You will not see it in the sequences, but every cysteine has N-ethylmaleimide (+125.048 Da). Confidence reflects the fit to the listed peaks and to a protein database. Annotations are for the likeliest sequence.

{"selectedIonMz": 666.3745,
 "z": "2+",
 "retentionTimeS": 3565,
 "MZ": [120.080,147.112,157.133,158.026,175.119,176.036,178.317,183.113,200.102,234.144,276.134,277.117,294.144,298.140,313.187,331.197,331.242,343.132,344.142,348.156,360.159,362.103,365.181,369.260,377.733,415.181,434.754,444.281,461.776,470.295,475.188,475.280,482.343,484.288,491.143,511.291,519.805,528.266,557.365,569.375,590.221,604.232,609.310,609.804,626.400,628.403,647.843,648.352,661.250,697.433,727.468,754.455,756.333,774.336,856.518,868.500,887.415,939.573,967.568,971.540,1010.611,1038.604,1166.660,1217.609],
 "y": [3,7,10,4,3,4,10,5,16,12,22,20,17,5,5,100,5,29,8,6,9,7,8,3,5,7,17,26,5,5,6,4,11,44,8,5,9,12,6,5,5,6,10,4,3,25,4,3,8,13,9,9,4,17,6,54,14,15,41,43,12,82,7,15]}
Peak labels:
* 294.144 = y2 +QF
* 365.181 = y3 +A
* 369.260 = b3 +RVL
* 482.343 = b4 +I
* 569.375 = b5 +S
* 626.400 = b6 +G
* 697.433 = b7 +A
* 754.455 = b8 +G
* 377.733 = b8++
* 868.500 = b9 +N
* 434.754 = b9++
* 967.568 = b10 +V
* 484.288 = b10++
* 1038.604 = b11 +A
* 519.805 = b11++
* 1166.660 = b12 +Q
* 276.134 = y2-H2O
* 277.117 = y2-NH3
* 348.156 = y3-NH3
* 475.280 = b10-H2O++
* 511.291 = b11-NH3++
* 939.573 = a10
* 1010.611 = a11
* 200.102 = int AQ
* 120.080 = Imm-F
Peptide matches:
  RVLISGAGNVAQF - 99%
Mods: none; Theoretical neutral mass: 1330.7357 Da; Intensity explained: 48%; Residues the ladder does not order: R1-L3

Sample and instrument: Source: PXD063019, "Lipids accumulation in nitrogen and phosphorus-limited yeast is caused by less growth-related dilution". The study covers Yarrowia lipolytica and Rhodotorula toruloides. Sample details: strain: IFO0880; material: cells; method: label-free data-dependent acquisition, Orbitrap Fusion Lumos. Peptides were produced with trypsin as the protease. Fragmentation technique: HCD.